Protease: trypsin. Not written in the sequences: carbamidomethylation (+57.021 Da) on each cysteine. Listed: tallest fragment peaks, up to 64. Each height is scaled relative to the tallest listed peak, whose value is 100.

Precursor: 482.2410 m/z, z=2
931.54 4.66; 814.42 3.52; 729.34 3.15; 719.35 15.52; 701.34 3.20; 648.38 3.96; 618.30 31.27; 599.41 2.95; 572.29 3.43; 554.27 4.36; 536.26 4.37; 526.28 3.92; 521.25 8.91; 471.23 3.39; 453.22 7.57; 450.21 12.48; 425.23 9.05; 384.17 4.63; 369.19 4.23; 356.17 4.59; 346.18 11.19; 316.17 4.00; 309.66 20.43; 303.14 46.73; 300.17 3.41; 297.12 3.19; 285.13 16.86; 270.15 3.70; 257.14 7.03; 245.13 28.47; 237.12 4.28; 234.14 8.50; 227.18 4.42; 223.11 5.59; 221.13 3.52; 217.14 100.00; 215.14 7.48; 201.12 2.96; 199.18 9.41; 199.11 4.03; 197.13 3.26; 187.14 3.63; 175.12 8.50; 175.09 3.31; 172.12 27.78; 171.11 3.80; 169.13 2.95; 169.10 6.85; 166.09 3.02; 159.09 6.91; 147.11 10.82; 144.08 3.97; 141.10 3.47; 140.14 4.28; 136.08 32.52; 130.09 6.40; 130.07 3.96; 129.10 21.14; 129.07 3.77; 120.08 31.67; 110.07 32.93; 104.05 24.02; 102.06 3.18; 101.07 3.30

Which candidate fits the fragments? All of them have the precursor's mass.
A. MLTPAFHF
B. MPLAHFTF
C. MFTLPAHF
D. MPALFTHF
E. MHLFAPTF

Option A. Matched b and y ions stand at 9 for A, 1 for B, 3 for C, 2 for D and 1 for E.

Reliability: high
Peak annotations: a2 (217.14) | y2 (303.14) | imm H (110.07) | imm F (120.08) | y5 (618.30) | b2 (245.13) | imm M (104.05) | y5^2 (309.66) | y2-H2O (285.13) | y6 (719.35) | y3 (450.21) | b3 (346.18) | y4 (521.25) | PAFH internal (453.22) | LT internal (215.14) | PA internal (169.10) | AFH internal (356.17) | TP internal (199.11) | PAF internal (316.17) | TP-CO internal (171.11) | TPA internal (270.15) | LT-CO internal (187.14) | y7-H2O (814.42) | PA-CO internal (141.10) | LT-H2O internal (197.13) | y6-H2O (701.34) | y1 (166.09)